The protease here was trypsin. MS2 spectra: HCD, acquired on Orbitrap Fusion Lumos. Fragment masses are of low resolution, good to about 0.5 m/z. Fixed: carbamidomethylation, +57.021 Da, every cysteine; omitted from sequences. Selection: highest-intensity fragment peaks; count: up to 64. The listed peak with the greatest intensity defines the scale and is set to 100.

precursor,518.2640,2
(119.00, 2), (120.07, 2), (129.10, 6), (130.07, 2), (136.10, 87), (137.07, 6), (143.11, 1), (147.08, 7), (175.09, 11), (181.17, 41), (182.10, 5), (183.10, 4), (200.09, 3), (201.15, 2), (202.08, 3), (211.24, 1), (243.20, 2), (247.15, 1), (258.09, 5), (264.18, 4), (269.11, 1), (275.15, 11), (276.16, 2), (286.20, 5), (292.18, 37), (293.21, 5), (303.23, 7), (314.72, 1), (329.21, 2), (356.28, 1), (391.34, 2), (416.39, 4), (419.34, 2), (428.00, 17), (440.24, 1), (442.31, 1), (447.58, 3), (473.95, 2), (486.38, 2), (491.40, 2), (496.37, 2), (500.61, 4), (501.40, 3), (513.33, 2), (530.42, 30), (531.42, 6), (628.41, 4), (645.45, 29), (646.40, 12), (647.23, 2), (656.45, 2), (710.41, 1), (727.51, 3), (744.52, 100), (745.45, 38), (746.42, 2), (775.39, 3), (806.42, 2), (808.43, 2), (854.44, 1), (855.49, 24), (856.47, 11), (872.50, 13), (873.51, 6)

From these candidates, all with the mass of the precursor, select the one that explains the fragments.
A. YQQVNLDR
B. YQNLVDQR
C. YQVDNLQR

C = YQVDNLQR. Matched b and y fragment ions: 5 for A, 5 for B and 9 for C.

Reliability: 0.99
Assigned peaks:
175.09	y1
264.18	a2
275.15	b2-17
286.20	y2-17
292.18	b2
303.23	y2
391.34	b3
416.39	y3
428.00	y7-18^2
530.42	y4
531.42	y4 13C
628.41	y5-17
645.45	y5
646.40	y5 13C
727.51	y6-17
744.52	y6
745.45	y6 13C
855.49	y7-17
856.47	y7-17 13C
872.50	y7
873.51	y7 13C